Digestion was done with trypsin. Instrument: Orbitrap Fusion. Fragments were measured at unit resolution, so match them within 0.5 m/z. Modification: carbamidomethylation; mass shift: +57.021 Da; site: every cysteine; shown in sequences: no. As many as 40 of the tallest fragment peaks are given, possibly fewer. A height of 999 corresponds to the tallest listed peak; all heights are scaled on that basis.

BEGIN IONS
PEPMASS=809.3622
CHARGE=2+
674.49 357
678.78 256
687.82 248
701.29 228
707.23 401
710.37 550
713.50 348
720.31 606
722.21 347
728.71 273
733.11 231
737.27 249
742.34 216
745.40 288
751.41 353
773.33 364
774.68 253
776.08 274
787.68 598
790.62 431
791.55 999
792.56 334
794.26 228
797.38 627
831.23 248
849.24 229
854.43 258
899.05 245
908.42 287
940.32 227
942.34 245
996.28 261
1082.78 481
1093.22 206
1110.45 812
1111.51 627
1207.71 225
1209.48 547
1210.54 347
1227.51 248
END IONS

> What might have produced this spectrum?
GFGFVNFENSDDAAK
Estimated confidence: very strong, 99%

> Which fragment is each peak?
720.31: y7, 849.24: y8, 996.28: y9, 1110.45: y10, 1209.48: y11, 678.78: y12 2+, 707.23: y13 2+, 831.23: y8-H2O, 1111.51: y10 13C, 1210.54: y11 13C

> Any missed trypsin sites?
No missed sites.

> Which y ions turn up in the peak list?
y7, y8, y9, y10, y11, y12 and y13.